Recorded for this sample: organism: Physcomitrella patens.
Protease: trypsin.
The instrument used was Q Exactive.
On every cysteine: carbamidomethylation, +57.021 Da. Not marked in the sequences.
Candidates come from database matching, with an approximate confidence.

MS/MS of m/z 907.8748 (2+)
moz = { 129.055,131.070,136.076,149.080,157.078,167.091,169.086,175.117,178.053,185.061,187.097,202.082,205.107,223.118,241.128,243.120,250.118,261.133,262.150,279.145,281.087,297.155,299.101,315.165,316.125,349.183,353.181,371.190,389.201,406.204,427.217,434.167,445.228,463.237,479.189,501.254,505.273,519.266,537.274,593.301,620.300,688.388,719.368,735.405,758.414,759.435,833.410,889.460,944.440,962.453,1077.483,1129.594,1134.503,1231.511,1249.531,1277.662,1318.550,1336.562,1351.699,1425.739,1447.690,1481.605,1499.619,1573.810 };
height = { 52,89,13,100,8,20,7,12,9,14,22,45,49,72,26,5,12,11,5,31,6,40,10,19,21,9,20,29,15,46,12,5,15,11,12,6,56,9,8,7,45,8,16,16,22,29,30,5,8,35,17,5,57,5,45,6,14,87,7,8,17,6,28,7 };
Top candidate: NSNYSDGDENVDVGSSR, 0.99
PTMs: none
Chemical formula: C70H107N23O34
Precursor mass error: -0.0 ppm
Intensity explained: 44%
Bonds covered: 15 of 16
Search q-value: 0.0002
Source protein: dynamin GTPase (LOC112295339, A0A2K1J1S6)
Residues: 909-925
Measured neutral mass: 1813.735 Da
Order not shown by the fragments: N1-S2
Labelled peaks:
y1	175.117
y2	262.150
y3	349.183
y4	406.204
y5	505.273
y6	620.300
y7	719.368
y8	833.410
y9	962.453
y10	1077.483
y11	1134.503
y12	1249.531
y13	1336.562
y14	1499.619
b2	202.082
b3	316.125
b4	479.189
y9-H2O	944.440
y12-H2O	1231.511
y13-H2O	1318.550
y14-H2O	1481.605
b3-NH3	299.101
int VDVG	371.190
imm. Y	136.076